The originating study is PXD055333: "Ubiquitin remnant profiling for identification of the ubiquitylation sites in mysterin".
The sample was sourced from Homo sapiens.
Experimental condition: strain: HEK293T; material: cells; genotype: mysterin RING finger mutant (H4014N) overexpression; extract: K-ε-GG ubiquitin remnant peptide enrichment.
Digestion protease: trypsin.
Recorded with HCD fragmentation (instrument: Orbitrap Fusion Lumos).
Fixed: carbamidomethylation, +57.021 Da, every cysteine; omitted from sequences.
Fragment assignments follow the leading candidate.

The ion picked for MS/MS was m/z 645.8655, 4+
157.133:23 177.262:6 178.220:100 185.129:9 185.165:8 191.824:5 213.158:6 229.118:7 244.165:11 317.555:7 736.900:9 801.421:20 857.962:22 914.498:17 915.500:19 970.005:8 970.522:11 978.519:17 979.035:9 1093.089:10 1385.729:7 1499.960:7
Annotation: {"y2 +PK": 244.165, "y11": 1385.729, "y12^2+ +S": 736.900, "y13^2+ +E": 801.421, "y14^2+ +L": 857.962, "y15^2+ +L": 914.498, "y16^2+ +Q": 978.519, "b2 +AL": 185.129, "y16-NH3^2+": 970.005, "a2": 157.133, "internal LV-CO": 185.165, "internal LV": 213.158, "internal VE": 229.118}
Sequence: ALLVEVQLLESK(+114.04)TYHALSNLPK (very likely)
Modified residues: a diglycine remnant of ubiquitin on K12
Chemical formula: C117H194N30O35
Share of listed intensity explained: 48%
Cleavages seen: 8 of 21
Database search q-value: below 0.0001
Protein match: 26S proteasome non-ATPase regulatory subunit 11 (PSMD11, O00231)
Residues: 164-185
Neutral mass: 2579.433 Da
Order not fixed by the main ion series: A1-L2, L3-V6, K12-L20, P21-K22